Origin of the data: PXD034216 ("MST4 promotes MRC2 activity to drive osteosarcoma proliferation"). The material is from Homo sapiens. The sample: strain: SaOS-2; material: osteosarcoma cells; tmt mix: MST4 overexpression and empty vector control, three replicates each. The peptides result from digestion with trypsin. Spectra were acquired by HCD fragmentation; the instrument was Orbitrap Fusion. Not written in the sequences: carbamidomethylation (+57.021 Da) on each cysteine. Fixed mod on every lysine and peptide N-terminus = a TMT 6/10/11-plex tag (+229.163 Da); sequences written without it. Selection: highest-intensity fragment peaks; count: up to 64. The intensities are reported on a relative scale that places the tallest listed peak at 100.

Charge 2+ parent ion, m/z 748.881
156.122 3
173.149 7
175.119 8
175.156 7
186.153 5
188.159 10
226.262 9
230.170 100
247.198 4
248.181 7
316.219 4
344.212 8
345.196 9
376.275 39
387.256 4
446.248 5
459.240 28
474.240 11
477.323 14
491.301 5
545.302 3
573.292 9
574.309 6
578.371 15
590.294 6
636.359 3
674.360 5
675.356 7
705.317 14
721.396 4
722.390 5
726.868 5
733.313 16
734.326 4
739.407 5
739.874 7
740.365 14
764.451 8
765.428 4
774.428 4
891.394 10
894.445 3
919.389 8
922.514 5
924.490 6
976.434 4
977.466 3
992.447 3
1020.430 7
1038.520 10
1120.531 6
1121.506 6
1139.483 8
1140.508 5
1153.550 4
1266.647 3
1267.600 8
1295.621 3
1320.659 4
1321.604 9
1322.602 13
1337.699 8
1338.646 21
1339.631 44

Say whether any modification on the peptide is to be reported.
No, there is none to report.

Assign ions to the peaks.
376.275 (y1+ +K), 477.323 (y2+ +T), 578.371 (y3+ +T), 764.451 (y4+ +W), 924.490 (y5+ +C), 1038.520 (y6+ +N), 1153.550 (y7+ +D), 344.212 (b1+ +N), 459.240 (b2+ +D), 573.292 (b3+ +N), 733.313 (b4+ +C), 919.389 (b5+ +W), 1020.430 (b6+ +T), 316.219 (a1+), 705.317 (a4+), 891.394 (a5+), 992.447 (a6+), 739.874 (p-H2O++), 740.365 (p-NH3++), 230.170 (whole tag)

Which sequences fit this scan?
#1 NDNCWTTK - 0.99

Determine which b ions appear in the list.
b1, b2, b3, b4, b5 and b6.